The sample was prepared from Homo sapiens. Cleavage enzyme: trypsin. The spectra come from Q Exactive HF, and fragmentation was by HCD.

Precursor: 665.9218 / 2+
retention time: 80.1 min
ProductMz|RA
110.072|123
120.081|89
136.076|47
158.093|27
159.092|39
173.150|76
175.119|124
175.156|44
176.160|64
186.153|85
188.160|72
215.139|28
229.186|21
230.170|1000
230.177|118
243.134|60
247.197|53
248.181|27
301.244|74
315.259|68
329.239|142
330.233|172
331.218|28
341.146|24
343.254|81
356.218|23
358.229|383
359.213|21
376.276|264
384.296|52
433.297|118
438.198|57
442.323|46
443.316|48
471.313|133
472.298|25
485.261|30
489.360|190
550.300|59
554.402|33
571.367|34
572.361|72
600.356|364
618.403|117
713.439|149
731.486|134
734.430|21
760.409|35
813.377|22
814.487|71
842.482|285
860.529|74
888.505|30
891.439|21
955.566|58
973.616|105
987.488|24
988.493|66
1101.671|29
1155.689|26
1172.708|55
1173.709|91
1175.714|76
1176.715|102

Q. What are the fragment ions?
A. 215.139 int. LE-28; 230.170 cleaved tag; 243.134 int. LE; 330.233 a1; 356.218 int. LEL; 358.229 b1; 376.276 y1; 443.316 a2; 471.313 b2; 485.261 int. LELE; 489.360 y2; 572.361 a3; 600.356 b3; 618.403 y3; 713.439 b4; 731.486 y4; 814.487 a5; 842.482 b5; 860.529 y5; 955.566 b6; 973.616 y6

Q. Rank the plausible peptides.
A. [+229.1629]-QLELEIK[+229.1629]
P(correct): 0.95
Other candidates: [+229.1629]-QLELELK[+229.1629] (prob. 0.05)
Mass alone cannot separate the I and L versions.

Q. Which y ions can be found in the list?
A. y1, y2, y3, y4, y5 and y6.

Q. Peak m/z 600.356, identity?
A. m/z 600.356 corresponds to b3, i.e. the first 3 residues (QLE), charge 1+.

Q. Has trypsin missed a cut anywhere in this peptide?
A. None present.

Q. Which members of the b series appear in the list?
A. b1, b2, b3, b4, b5 and b6.